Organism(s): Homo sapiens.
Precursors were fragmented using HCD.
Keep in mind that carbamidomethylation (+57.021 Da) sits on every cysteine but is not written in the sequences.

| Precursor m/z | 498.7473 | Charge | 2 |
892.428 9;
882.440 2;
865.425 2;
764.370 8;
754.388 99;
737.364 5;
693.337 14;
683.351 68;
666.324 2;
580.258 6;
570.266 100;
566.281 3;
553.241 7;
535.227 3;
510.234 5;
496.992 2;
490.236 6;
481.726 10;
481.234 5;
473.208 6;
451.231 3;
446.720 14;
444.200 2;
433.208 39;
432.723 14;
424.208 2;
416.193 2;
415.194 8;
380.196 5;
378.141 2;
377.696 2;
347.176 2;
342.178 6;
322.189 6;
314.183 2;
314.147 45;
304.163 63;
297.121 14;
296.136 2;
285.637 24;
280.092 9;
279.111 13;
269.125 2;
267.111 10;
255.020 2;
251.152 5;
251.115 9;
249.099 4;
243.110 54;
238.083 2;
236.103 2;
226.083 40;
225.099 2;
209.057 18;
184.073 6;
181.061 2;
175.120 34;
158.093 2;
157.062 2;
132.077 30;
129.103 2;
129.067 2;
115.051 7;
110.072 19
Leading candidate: NQAIHEER
Est. probability: 99%
Elemental formula: C40H65N15O15
Calculated monoisotopic mass: 995.4785 Da
Matched intensity: 79%
Backbone bonds with an ion: 7 of 7
Protein: RalA-binding protein 1 (RALBP1, Q15311)
Protein positions: 574-581
Species: Homo sapiens
Precursor neutral mass: 995.480 Da
Fragment annotation: 110.072 = immonium H, 158.093 = y(1)-NH3, 175.120 = y(1), 225.099 = b(2)-H2O, 226.083 = b(2)-NH3, 243.110 = b(2), 249.099 = internal HE-H2O, 251.152 = internal IH, 267.111 = internal HE, 285.637 = y(4)^2+, 296.136 = b(3)-H2O, 297.121 = b(3)-NH3, 304.163 = y(2), 314.147 = b(3), 322.189 = internal AIH, 342.178 = y(5)^2+, 377.696 = y(6)^2+, 380.196 = internal IHE, 415.194 = y(3)-H2O, 432.723 = y(7)-H2O^2+, 433.208 = y(3), 451.231 = internal AIHE, 490.236 = prec-NH3^2+, 553.241 = y(4)-NH3, 570.266 = y(4), 666.324 = y(5)-NH3, 683.351 = y(5), 693.337 = b(6), 737.364 = y(6)-NH3, 754.388 = y(6), 865.425 = y(7)-NH3, 882.440 = y(7)